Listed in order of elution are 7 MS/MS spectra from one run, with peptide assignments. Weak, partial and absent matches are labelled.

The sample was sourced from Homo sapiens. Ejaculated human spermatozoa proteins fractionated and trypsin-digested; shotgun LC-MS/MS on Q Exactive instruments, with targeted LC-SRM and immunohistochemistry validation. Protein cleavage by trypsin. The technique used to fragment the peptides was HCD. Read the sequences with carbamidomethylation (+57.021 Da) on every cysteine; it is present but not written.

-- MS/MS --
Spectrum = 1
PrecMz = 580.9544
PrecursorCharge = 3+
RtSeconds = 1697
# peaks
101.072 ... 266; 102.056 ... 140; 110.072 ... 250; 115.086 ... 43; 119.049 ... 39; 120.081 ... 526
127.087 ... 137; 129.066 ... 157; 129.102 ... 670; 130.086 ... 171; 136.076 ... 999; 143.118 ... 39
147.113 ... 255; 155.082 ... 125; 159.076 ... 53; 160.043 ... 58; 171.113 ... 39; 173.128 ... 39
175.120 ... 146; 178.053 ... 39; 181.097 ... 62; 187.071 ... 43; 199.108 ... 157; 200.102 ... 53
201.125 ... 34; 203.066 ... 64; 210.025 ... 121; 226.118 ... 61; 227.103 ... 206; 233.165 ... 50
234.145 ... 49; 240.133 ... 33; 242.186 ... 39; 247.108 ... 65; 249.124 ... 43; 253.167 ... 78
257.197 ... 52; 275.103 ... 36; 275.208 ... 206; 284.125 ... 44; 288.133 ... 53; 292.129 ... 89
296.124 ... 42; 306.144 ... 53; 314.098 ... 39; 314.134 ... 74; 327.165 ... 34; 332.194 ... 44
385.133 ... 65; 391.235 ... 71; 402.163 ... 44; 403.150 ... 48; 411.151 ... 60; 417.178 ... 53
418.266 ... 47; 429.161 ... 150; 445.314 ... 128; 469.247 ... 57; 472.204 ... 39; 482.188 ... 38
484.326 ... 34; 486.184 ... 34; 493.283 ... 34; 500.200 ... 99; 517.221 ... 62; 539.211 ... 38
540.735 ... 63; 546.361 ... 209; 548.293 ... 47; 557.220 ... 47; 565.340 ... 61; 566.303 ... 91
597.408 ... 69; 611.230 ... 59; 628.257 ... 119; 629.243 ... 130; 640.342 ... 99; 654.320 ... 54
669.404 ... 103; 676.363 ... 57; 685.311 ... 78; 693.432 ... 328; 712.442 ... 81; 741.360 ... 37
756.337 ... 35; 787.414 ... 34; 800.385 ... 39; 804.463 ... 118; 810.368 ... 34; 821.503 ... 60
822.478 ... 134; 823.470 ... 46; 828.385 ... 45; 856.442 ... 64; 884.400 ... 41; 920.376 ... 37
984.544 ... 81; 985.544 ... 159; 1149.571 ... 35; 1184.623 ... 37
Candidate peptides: {"AGPESDAQYQ(deam)FTGIKK": "probable", "AGPESDAQ(deam)YQFTGIKK": "outside chance"}
Formula: C77H117N19O27
Precursor mass error: +2.7 ppm
Order not fixed by the main ion series: A1-G2, E4-D6, G13-I14
Explained peaks (best match): [(101.072, "a2"), (102.056, "immonium E"), (120.081, "immonium F"), (127.087, "int GP-CO"), (129.066, "b2"), (129.102, "y1-H2O"), (130.086, "y1-NH3"), (136.076, "immonium Y"), (143.118, "int GI-CO"), (147.113, "y1"), (155.082, "int GP"), (159.076, "int TG"), (171.113, "int GI"), (187.071, "int DA"), (199.108, "int PE-CO"), (200.102, "int AQ"), (203.066, "int SD"), (226.118, "b3"), (227.103, "int PE"), (242.186, "int IK"), (249.124, "int FT"), (257.197, "y2-H2O"), (275.208, "y2"), (284.125, "int GPE"), (288.133, "int FTG-H2O"), (292.129, "int QY"), (296.124, "int PES-H2O"), (306.144, "int FTG"), (314.134, "int PES"), (402.163, "int SDAQ"), (429.161, "int PESD"), (445.314, "y4"), (500.200, "int PESDA"), (539.211, "b6-H2O"), (546.361, "y5"), (548.293, "y9-H2O++"), (557.220, "b6"), (628.257, "b7"), (693.432, "y6"), (804.463, "y7-H2O"), (822.478, "y7"), (985.544, "y8"), (1184.623, "y10")]

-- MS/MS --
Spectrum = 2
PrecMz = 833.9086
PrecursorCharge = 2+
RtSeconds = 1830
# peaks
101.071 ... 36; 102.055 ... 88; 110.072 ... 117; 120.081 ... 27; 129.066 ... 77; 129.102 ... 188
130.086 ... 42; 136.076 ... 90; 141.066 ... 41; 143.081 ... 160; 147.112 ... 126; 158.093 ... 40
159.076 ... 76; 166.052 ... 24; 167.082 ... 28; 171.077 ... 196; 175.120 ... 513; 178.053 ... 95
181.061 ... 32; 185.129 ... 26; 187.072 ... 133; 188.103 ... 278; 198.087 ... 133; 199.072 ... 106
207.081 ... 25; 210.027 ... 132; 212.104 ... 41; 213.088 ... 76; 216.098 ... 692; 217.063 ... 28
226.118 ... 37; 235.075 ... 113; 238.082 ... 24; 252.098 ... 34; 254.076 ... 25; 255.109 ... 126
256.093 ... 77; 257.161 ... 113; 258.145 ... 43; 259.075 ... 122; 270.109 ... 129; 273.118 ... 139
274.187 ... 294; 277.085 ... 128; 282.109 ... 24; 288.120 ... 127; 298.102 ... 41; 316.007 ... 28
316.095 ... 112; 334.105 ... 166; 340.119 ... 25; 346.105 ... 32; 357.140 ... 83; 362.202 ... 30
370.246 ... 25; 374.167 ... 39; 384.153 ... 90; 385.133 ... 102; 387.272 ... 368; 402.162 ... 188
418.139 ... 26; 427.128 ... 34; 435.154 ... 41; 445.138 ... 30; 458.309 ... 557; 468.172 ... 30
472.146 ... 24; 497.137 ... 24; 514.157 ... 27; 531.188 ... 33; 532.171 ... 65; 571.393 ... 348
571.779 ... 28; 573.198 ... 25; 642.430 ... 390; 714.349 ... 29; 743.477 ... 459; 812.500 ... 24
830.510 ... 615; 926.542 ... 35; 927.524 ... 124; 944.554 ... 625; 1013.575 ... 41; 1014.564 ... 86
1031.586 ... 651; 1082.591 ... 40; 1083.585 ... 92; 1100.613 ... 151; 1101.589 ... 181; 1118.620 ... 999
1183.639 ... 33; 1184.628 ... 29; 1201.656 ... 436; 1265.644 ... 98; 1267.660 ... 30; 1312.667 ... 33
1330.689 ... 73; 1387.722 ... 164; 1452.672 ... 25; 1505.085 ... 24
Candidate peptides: {"NTGEM(ox)SSNSTALALVR": "secure"}
Formula: C66H115N21O27S
Precursor mass error: +2.1 ppm
Order not fixed by the main ion series: N1-T2
Explained peaks: [(102.055, "immonium E"), (141.066, "int TG-H2O"), (158.093, "y1-NH3"), (159.076, "int TG"), (175.120, "y1"), (185.129, "int AL"), (187.072, "int GE"), (188.103, "a2"), (198.087, "b2-H2O"), (199.072, "b2-NH3"), (207.081, "int M(ox)S-CO"), (216.098, "b2"), (217.063, "int M(ox)S-H2O"), (235.075, "int M(ox)S"), (255.109, "b3-H2O"), (256.093, "b3-NH3"), (257.161, "y2-NH3"), (259.075, "int EM(ox)-H2O"), (270.109, "int TGE-H2O"), (273.118, "b3"), (274.187, "y2"), (277.085, "int EM(ox)"), (288.120, "int TGE"), (316.095, "int GEM(ox)-H2O"), (334.105, "int GEM(ox)"), (370.246, "y3-NH3"), (374.167, "a4"), (384.153, "b4-H2O"), (385.133, "b4-NH3"), (387.272, "y3"), (402.162, "b4"), (435.154, "int TGEM(ox)"), (458.309, "y4"), (531.188, "b5-H2O"), (532.171, "b5-NH3"), (571.393, "y5"), (642.430, "y6"), (743.477, "y7"), (812.500, "y8-H2O"), (830.510, "y8"), (926.542, "y9-H2O"), (927.524, "y9-NH3"), (944.554, "y9"), (1013.575, "y10-H2O"), (1014.564, "y10-NH3"), (1031.586, "y10"), (1100.613, "y11-H2O"), (1101.589, "y11-NH3"), (1118.620, "y11"), (1201.656, "y12-CH4SO"), (1265.644, "y12"), (1330.689, "y13-CH4SO"), (1387.722, "y14-CH4SO")]

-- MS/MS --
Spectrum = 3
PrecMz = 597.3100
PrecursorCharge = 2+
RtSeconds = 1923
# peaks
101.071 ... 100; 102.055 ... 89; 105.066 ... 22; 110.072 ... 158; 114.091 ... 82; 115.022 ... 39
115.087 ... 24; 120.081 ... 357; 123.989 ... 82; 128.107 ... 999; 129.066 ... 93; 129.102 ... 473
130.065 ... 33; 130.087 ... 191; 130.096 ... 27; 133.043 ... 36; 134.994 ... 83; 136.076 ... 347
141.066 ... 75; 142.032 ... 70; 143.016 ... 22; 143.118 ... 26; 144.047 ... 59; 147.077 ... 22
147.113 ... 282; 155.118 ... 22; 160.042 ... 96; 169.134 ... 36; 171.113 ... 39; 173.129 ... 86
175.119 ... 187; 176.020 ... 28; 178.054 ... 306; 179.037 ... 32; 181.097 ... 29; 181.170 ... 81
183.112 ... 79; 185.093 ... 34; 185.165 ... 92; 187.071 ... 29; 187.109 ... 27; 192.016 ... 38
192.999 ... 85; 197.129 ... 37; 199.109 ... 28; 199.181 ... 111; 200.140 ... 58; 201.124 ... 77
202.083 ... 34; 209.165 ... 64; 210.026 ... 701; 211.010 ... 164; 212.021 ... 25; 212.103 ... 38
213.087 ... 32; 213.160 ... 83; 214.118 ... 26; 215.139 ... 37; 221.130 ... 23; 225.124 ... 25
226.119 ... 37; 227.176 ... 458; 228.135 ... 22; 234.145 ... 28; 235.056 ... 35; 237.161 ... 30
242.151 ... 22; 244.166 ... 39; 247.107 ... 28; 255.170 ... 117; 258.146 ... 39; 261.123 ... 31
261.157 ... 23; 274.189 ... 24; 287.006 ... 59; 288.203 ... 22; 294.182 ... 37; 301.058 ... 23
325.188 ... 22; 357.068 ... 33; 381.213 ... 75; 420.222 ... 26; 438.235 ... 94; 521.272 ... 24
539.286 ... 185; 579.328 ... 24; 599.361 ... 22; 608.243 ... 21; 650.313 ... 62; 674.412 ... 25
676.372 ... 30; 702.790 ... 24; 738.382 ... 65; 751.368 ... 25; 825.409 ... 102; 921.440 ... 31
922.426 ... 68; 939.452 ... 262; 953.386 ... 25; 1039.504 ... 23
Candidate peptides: {"(ac)-IVNSAQTGSFK": "secure"}
Formula: C52H84N14O18
Precursor mass error: -2.8 ppm
Order not fixed by the main ion series: I1-V2, A5-Q6
Explained peaks: [(101.071, "immonium Q"), (120.081, "immonium F"), (128.107, "a1"), (129.102, "y1-H2O"), (130.087, "y1-NH3"), (147.113, "y1"), (227.176, "a2"), (237.161, "b2-H2O"), (255.170, "b2"), (294.182, "y2"), (381.213, "y3"), (420.222, "y4-H2O"), (438.235, "y4"), (521.272, "y5-H2O"), (539.286, "y5"), (650.313, "y6-NH3"), (738.382, "y7"), (825.409, "y8"), (921.440, "y9-H2O"), (922.426, "y9-NH3"), (939.452, "y9")]

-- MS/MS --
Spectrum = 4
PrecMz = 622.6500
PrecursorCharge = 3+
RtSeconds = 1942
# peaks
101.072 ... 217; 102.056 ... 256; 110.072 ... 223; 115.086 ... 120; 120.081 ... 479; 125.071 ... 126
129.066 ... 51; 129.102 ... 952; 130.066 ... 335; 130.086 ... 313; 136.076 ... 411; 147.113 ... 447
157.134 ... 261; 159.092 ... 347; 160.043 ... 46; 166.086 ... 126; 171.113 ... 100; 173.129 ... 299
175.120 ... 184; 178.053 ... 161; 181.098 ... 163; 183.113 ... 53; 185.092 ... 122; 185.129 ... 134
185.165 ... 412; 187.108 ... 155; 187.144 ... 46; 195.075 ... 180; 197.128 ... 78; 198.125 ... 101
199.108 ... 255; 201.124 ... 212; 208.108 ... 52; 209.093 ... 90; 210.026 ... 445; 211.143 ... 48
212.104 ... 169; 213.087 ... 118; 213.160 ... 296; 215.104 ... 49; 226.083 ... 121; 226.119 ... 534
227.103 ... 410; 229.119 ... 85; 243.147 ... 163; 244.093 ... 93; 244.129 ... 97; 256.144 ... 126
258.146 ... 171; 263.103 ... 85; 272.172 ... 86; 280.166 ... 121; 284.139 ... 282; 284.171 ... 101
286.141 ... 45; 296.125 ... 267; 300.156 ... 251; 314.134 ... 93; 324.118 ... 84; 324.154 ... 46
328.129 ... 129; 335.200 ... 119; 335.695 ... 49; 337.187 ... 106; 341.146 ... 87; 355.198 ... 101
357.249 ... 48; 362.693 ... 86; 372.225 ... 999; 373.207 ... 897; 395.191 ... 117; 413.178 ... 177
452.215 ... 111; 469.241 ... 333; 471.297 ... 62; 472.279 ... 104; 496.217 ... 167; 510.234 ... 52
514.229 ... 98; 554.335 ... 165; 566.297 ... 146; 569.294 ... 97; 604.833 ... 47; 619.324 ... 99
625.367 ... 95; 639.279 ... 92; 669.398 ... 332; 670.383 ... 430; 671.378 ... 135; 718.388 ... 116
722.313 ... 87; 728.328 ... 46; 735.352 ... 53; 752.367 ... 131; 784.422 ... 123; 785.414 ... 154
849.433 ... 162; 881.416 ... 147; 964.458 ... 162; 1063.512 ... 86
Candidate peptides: {"KNPEPWETVDPTVPQ(deam)K": "favoured", "KNPEPWETVDPTVPQK isolated at M+1": "outside chance"}
Explained peaks (best match): [(102.056, "immonium E"), (129.102, "y1-H2O"), (130.066, "y2-NH3++"), (130.086, "y1-NH3"), (147.113, "y1"), (159.092, "immonium W"), (187.108, "y3++"), (226.119, "b2-NH3"), (243.147, "b2"), (258.146, "y2-H2O"), (296.125, "int DPT-H2O"), (314.134, "int DPT"), (324.154, "int PEP"), (335.695, "y6++"), (341.146, "int NPE"), (355.198, "y3-H2O"), (373.207, "y3"), (452.215, "b4-NH3"), (469.241, "b4"), (472.279, "y4"), (510.234, "int PEPW"), (514.229, "int PWET"), (566.297, "b5"), (639.279, "int PEPWE"), (670.383, "y6"), (728.328, "int PWETVD"), (735.352, "b6-NH3"), (752.367, "b6"), (785.414, "y7"), (881.416, "b7"), (964.458, "b8-H2O"), (1063.512, "b9-H2O")]

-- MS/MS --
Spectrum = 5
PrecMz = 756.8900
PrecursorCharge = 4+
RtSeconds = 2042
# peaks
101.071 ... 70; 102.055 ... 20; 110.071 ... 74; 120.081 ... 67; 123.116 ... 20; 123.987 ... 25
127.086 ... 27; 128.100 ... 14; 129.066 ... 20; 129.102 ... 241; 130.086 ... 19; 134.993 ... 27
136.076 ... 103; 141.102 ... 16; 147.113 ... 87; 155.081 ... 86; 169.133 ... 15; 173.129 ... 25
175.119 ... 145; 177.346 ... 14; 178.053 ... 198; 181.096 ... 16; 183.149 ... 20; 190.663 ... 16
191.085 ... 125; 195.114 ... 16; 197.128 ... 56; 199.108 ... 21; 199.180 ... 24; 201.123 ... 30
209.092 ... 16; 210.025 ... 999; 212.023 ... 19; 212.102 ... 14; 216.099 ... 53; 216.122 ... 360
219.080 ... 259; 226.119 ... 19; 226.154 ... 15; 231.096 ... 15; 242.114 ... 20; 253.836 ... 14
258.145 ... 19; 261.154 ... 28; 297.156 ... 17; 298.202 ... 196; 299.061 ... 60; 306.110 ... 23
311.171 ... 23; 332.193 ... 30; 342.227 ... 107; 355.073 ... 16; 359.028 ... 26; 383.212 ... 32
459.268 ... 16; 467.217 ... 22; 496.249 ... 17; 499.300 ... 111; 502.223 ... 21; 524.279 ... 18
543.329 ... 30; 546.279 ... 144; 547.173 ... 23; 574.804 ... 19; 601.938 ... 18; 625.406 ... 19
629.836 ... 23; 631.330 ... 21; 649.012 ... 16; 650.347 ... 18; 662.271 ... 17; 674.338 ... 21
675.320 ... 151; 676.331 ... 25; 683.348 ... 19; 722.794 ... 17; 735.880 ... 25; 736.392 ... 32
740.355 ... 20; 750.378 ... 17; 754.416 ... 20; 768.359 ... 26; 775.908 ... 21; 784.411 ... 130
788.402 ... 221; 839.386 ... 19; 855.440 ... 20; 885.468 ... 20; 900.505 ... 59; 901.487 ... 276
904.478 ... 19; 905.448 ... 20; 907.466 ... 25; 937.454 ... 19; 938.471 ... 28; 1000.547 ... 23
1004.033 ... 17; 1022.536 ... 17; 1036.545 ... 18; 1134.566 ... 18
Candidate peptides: {"M(ox)ASPVNVKEEVKEPPGTNTVILEYAHR": "probable"}
Formula: C132H214N36O43S
Precursor mass error: -2.6 ppm
Order not fixed by the main ion series: M1-A2, P4-E13, P15-T17, N18-T19, A25-H26
Explained peaks: [(102.055, "immonium E"), (110.071, "immonium H"), (136.076, "immonium Y"), (155.081, "b2-CH4SO"), (175.119, "y1"), (191.085, "a2"), (219.080, "b2"), (242.114, "b3-CH4SO"), (306.110, "b3"), (311.171, "int PVN"), (383.212, "y3"), (546.279, "y4"), (650.347, "y11-NH3++"), (675.320, "y5"), (735.880, "y13++"), (775.908, "y14-NH3++"), (784.411, "y14++"), (788.402, "y6"), (901.487, "y7"), (904.478, "y16-NH3++"), (905.448, "b17++"), (1000.547, "y8")]

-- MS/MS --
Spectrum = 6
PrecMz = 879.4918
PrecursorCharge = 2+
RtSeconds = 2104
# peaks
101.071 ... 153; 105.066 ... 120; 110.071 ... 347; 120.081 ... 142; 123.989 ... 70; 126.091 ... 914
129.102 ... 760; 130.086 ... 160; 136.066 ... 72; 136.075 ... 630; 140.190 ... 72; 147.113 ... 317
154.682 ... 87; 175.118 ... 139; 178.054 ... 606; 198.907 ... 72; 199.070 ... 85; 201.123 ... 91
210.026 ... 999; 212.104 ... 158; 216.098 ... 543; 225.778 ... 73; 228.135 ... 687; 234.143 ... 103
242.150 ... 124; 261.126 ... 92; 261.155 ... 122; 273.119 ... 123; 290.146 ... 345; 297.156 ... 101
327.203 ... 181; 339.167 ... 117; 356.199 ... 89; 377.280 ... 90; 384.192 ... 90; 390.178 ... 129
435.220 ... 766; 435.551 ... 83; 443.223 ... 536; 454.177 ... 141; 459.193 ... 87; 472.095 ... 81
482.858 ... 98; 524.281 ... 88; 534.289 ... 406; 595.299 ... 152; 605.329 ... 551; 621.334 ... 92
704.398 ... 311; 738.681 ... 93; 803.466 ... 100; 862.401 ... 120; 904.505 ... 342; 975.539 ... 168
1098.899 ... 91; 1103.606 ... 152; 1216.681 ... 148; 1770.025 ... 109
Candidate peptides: {"SQGK(ac)VLQATVVAVGSGSK": "probable"}
Formula: C75H132N22O26
Precursor mass error: +0.4 ppm
Order not fixed by the main ion series: S1-Q2, G14-G16
Explained peaks: [(101.071, "immonium Q"), (126.091, "immonium K(ac)-NH3"), (129.102, "y1-H2O"), (130.086, "y1-NH3"), (147.113, "y1"), (199.070, "b2-NH3"), (216.098, "b2"), (228.135, "int AVG"), (234.143, "y2"), (273.119, "b3"), (327.203, "int GK(ac)V"), (435.220, "y5"), (443.223, "b4"), (524.281, "b5-H2O"), (534.289, "y6"), (605.329, "y7"), (704.398, "y8"), (803.466, "y9"), (904.505, "y10"), (975.539, "y11"), (1103.606, "y12"), (1216.681, "y13")]

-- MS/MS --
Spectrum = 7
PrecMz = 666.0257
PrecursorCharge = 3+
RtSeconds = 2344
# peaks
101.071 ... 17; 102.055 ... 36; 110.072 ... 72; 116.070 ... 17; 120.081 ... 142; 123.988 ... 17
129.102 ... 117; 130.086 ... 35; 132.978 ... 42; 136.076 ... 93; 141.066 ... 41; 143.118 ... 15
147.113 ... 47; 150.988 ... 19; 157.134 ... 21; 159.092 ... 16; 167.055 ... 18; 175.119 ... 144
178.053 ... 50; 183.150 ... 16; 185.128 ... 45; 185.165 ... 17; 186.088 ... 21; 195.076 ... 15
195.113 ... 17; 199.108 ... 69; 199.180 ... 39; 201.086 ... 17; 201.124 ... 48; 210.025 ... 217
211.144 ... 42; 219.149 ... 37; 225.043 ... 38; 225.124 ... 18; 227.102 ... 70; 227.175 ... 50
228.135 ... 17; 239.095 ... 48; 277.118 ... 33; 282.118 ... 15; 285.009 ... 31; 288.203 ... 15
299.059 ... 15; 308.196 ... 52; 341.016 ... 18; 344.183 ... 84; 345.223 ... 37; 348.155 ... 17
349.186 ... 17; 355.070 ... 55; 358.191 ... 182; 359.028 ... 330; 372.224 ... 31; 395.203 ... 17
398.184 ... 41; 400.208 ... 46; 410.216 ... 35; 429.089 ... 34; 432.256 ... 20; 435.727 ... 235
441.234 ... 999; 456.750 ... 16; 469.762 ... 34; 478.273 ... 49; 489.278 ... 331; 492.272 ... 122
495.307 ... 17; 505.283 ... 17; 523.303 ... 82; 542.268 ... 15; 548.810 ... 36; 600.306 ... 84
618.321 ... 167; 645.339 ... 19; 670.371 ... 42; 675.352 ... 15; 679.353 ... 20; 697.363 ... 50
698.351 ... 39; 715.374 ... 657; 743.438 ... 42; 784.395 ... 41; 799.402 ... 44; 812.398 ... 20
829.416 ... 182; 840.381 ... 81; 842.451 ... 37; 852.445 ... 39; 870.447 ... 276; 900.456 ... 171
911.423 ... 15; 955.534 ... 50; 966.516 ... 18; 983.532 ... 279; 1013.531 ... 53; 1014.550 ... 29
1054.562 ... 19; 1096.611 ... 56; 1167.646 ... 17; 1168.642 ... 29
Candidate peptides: {"KGSHIFEALLANPEGSGLR": "secure"}
Formula: C88H142N26O27
Precursor mass error: +0.7 ppm
Order not fixed by the main ion series: K1-H4
Explained peaks: [(102.055, "immonium E"), (110.072, "immonium H"), (120.081, "immonium F"), (157.134, "int AL-CO"), (175.119, "y1"), (185.128, "int AL"), (186.088, "int AN"), (199.108, "int PE-CO"), (199.180, "int LL-CO"), (201.086, "int EA"), (227.102, "int PE"), (227.175, "int LL"), (277.118, "int FE"), (282.118, "int GSH"), (288.203, "y2"), (345.223, "y3"), (348.155, "int FEA"), (349.186, "y7-H2O++"), (358.191, "y7++"), (395.203, "int GSHI"), (400.208, "b7++"), (410.216, "b4"), (432.256, "y4"), (435.727, "b8++"), (489.278, "y5"), (492.272, "b9++"), (495.307, "a5"), (505.283, "b5-H2O"), (523.303, "b5"), (548.810, "b10++"), (600.306, "y6-H2O"), (618.321, "y6"), (670.371, "b6"), (697.363, "y7-H2O"), (698.351, "y7-NH3"), (715.374, "y7"), (799.402, "b7"), (812.398, "y8-NH3"), (829.416, "y8"), (842.451, "a8"), (852.445, "b8-H2O"), (870.447, "b8"), (900.456, "y9"), (955.534, "a9"), (966.516, "b9-NH3"), (983.532, "b9"), (1013.531, "y10"), (1096.611, "b10"), (1167.646, "b11")]